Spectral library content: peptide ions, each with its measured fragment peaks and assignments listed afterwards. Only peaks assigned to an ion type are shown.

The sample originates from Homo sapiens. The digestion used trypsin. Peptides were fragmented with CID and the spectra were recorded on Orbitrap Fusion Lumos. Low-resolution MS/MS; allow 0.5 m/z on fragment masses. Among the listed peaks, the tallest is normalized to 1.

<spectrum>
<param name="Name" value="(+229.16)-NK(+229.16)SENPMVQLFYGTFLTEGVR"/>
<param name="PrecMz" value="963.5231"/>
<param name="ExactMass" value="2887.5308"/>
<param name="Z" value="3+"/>
<x>516.34 561.21 564.80 630.43 674.22 679.92 743.93 800.52 821.36 874.06 922.38 923.37 929.40 955.47 975.04 979.38 980.32 984.12 1031.44 1034.72 1142.42 1143.37 1164.67 1270.67 1279.75 1289.47 1290.49 1357.65 1358.55 1359.68 1402.56 1403.57 1530.65 1531.62</x>
<y>0.121 0.057 0.158 0.369 0.073 0.465 1.000 0.929 0.086 0.715 0.086 0.050 0.070 0.102 0.047 0.322 0.147 0.106 0.068 0.085 0.388 0.234 0.103 0.049 0.088 0.393 0.241 0.050 0.154 0.056 0.157 0.089 0.109 0.093</y>
<assignment>"b5^2+" "y5" "b6^2+" "b7^2+" "y6" "b8^2+" "b9^2+" "b10^2+" "y7" "b11^2+" "y8" "y8 isotope" "y16^2+" "b12^2+" "b13-18^2+" "y9" "y9 isotope" "b13^2+" "b5" "b14^2+" "y10" "y10 isotope" "b16^2+" "b18-18^2+" "b18^2+" "y11" "y11 isotope" "b20^2+" "b8" "b8 isotope" "y12" "y12 isotope" "y13" "y13 isotope"</assignment>
</spectrum>
Conf.: 99%

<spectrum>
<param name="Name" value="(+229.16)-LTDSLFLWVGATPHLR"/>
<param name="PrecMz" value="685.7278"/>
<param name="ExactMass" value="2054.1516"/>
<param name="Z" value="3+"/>
<x>343.08 376.27 425.75 453.65 510.33 518.89 522.24 523.24 559.26 575.46 603.38 623.26 624.27 652.74 677.26 694.33 695.19 733.25 741.31 751.28 752.28 759.28 760.27 767.48 850.39 851.35 884.48 906.35 907.33 941.02 1019.46 1020.43 1036.40 1205.48 1206.45</x>
<y>0.033 0.037 0.107 0.123 0.351 0.117 0.449 0.110 0.048 0.035 0.780 0.191 0.063 0.199 0.073 0.130 0.048 0.061 0.028 1.000 0.479 0.163 0.045 0.123 0.347 0.173 0.077 0.285 0.142 0.097 0.699 0.389 0.112 0.079 0.049</y>
<assignment>"b1" "y7^2+" "y8^2+" "b6^2+" "b7^2+ or y9-17^2+" "y9^2+" "y4" "y4 isotope" "b3" "y10^2+" "b8^2+" "y5" "y5 isotope" "b9^2+" "y6-17" "y6" "y6 isotope" "y7-18" "b5-18" "y7" "y7 isotope" "b5" "b5 isotope" "b12^2+" "y8" "y8 isotope" "b14^2+" "b6" "b6 isotope" "b15^2+" "b7" "b7 isotope" "y9" "b8" "b8 isotope"</assignment>
</spectrum>
Conf.: 99%

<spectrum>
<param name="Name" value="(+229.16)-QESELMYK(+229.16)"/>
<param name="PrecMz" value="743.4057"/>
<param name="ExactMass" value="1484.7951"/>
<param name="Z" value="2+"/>
<x>330.17 358.14 376.19 459.08 487.19 539.18 574.18 670.25 671.27 675.20 685.20 703.17 704.22 734.34 783.30 784.30 816.30 817.29 912.27 947.31 948.21 999.36 1000.29 1110.32 1111.29 1128.39 1129.36</x>
<y>0.171 0.343 0.492 0.189 0.624 0.711 0.219 0.595 0.082 0.111 0.096 0.716 0.088 1.000 0.627 0.102 0.622 0.102 0.245 0.564 0.123 0.770 0.238 0.493 0.133 0.677 0.196</y>
<assignment>"a1" "b1 or y1-18" "y1" "a2" "b2" "y2" "b3" "y3" "y3 isotope" "a4" "b4-18" "b4" "b4 isotope" "prec-18^2+" "y4" "y4 isotope" "b5" "b5 isotope" "y5" "b6" "b6 isotope" "y6" "y6 isotope" "b7" "b7 isotope" "y7" "y7 isotope"</assignment>
</spectrum>
Conf.: 99%

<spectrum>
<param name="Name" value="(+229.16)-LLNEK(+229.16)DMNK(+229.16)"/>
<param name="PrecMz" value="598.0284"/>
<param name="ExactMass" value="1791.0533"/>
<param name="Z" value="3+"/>
<x>315.15 343.19 376.20 456.22 473.23 490.21 528.97 547.45 553.27 586.43 592.22 611.89 621.21 622.19 651.93 668.90 699.27 700.31 709.04 725.91 736.19</x>
<y>0.046 0.080 0.059 0.072 0.029 0.039 0.096 0.355 0.067 1.000 0.361 0.055 0.395 0.135 0.076 0.186 0.092 0.049 0.119 0.210 0.050</y>
<assignment>"a1" "b1" "y1" "b2" "y2-17" "y2" "b5^2+" "y5^2+" "b3-17" "b6^2+" "prec-18^3+" "y6^2+" "y3" "y3 isotope" "b7^2+" "y7^2+" "b4" "b4 isotope" "b8^2+" "y8^2+" "y4"</assignment>
</spectrum>
Conf.: 99%

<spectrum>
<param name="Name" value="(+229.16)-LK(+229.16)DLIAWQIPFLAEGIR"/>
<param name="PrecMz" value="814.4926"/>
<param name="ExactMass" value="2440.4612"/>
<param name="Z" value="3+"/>
<x>408.35 451.88 464.84 521.26 556.90 649.70 658.46 713.99 748.36 757.59 770.55 798.52 805.55 902.36 903.33 1015.48 1016.49 1049.26 1112.58 1143.39 1144.42 1329.53 1400.56 1401.54 1539.79</x>
<y>0.246 0.054 0.067 0.159 0.340 0.149 0.114 1.000 0.053 0.088 0.922 0.094 0.183 0.786 0.416 0.134 0.094 0.044 0.063 0.169 0.102 0.049 0.050 0.045 0.039</y>
<assignment>"b3^2+" "y8^2+" "b4^2+" "b5^2+" "b6^2+" "b7^2+" "y6" "b8^2+" "y13-18^2+" "y13^2+" "b9^2+" "b3-17" "y7 or y14-17^2+" "y8" "y8 isotope" "y9" "y9 isotope" "b14^2+" "b6" "y10" "y10 isotope" "y11" "y12" "y12 isotope" "b9"</assignment>
</spectrum>
Conf.: 90%